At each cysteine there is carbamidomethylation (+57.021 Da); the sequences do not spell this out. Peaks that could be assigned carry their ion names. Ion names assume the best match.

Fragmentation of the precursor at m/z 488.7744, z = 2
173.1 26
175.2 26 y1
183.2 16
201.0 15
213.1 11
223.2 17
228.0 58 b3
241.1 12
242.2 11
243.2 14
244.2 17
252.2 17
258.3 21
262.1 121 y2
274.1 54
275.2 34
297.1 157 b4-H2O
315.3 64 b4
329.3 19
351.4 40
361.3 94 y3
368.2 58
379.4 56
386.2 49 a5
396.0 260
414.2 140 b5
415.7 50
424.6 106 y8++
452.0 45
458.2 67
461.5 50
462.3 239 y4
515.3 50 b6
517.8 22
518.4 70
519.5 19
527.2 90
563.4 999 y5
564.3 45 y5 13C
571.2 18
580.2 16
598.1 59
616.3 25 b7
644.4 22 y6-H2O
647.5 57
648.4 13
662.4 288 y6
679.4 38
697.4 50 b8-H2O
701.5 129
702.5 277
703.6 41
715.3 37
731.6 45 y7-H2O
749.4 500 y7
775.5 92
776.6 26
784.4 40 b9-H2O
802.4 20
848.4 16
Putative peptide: AGVSVTTVSR (confidence 99%)
Chemical formula: C40H73N13O15 | Theoretical neutral mass: 975.5349 Da | Error: -0.7 ppm | Intensity explained: 62% | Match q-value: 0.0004 | Protein's organism: Bacillus subtilis | Residues the ladder does not order: A1-G2

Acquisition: The specimen is from Bacillus subtilis subsp. subtilis str. 168. The study looks for new ribosome rescue factors in Bacillus subtilis and identifies YlmH as a ribosome-associated quality control factor. Proteomics of anti-FLAG pull-downs (YlmH-FLAG, other tagged proteins and an untagged control) confirmed that YlmH co-purifies with 50S ribosomal subunit proteins. Conditions of this sample: strain: 168; material: cells; medium: LB; extract: anti-FLAG affinity pull-down, in-gel tryptic digest. Protein cleavage by trypsin. The mass spectrometer used for acquisition was Q Exactive Plus. The fragment scans are low resolution (about ±0.5 m/z).